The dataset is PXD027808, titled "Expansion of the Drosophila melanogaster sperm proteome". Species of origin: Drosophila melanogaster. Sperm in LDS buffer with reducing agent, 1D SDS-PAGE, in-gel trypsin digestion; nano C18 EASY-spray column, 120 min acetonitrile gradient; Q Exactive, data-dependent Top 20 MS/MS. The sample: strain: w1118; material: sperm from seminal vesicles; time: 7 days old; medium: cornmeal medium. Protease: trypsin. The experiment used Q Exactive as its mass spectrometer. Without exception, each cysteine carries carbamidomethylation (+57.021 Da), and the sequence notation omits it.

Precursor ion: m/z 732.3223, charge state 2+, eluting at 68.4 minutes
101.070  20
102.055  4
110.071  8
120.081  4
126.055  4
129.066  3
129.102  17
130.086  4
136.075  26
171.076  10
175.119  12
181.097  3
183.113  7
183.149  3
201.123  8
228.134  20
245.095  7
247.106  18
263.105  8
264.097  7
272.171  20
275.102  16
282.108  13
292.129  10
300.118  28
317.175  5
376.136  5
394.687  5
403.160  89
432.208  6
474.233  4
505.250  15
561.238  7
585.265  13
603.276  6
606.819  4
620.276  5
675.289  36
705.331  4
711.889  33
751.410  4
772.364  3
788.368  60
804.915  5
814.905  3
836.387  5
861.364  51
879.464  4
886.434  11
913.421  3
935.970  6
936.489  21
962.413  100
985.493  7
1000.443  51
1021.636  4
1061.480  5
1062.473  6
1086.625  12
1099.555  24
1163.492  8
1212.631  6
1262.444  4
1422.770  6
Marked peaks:
175.119	y1 +R
272.171	y2 +P
561.238	y4 +EC
675.289	y5 +N
861.364	y6 +W
962.413	y7 +T
1061.480	y8 +V
275.102	b2 +(pyro)-QY
403.160	b3 +Q
603.276	b5 +VT
585.265	b5-18
247.106	a2
183.113	VT-18 internal
201.123	VT internal
228.134	QV internal
292.129	YQ internal
101.070	Imm-Q
102.055	Imm-E
136.075	Imm-Y
Candidate: (pyro)-QYQVTWNECPR [near certain]
Modified residues: cyclisation to pyroglutamate on the N-terminus; Molecular formula: C64H90N18O20S; Intensity explained: 51%; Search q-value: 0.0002; Measured neutral mass: 1462.630 Da; Order taken from the database: Q1-Y2, E8-C9